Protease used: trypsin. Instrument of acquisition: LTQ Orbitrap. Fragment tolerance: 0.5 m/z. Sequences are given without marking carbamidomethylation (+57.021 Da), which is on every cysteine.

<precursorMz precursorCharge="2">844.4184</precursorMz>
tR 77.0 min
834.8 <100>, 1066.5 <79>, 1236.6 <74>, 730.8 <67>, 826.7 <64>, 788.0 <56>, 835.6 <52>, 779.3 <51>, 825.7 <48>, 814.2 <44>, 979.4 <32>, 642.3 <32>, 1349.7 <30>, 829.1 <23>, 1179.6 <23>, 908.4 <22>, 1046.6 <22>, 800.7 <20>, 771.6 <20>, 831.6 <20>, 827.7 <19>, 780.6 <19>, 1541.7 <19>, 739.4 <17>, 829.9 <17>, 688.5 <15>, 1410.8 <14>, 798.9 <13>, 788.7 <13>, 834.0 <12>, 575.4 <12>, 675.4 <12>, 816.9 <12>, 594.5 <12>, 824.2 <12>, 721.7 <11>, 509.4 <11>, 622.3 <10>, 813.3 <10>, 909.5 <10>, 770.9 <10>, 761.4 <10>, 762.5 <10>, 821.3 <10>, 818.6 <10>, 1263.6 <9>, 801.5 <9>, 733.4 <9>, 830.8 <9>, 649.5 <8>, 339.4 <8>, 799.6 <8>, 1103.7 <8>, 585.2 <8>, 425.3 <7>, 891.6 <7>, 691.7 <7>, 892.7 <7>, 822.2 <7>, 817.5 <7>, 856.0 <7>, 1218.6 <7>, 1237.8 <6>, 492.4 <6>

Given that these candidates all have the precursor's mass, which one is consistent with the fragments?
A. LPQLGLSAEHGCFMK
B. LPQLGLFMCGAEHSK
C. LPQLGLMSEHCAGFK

Option A. How many b and y ions match? 23 for A, 13 for B and 12 for C.

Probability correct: 99%
Fragment assignments:
339.4 b3
425.3 y3
492.4 b5-NH3
509.4 b5
585.2 y4
622.3 b6
642.3 y5
675.4 y12++
739.4 y13++
761.4 y6-H2O
771.6 b14++
779.3 y6
780.6 b8
788.0 y14++
891.6 b9-H2O
908.4 y7
979.4 y8
1046.6 b10
1066.5 y9
1103.7 b11
1179.6 y10
1218.6 y11-H2O
1236.6 y11
1237.8 y11 13C
1263.6 b12
1349.7 y12
1410.8 b13
1541.7 b14